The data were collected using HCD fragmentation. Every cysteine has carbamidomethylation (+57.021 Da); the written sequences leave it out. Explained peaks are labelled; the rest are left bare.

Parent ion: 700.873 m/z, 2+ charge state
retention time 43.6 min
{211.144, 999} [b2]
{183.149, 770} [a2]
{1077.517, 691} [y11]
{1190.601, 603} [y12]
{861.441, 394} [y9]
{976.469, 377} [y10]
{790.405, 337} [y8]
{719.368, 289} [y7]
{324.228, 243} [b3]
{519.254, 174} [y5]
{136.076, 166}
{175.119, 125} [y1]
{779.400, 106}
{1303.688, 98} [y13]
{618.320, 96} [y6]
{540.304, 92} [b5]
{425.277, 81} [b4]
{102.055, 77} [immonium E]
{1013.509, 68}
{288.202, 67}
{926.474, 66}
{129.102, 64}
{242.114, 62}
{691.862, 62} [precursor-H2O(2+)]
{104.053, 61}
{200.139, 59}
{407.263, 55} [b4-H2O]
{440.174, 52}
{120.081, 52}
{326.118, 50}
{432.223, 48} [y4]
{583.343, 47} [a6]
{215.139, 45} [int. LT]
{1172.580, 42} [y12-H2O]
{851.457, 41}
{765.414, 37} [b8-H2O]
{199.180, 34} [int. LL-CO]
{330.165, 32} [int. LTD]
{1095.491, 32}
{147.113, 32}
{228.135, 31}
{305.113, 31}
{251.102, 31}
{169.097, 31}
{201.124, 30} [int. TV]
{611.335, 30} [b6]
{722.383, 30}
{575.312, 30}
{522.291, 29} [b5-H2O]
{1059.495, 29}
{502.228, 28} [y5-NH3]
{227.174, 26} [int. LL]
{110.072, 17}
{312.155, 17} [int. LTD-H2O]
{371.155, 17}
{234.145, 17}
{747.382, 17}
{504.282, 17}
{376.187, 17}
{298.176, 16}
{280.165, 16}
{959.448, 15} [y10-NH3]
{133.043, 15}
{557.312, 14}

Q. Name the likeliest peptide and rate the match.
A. PLLTDAATVSGAER
P(correct): 0.99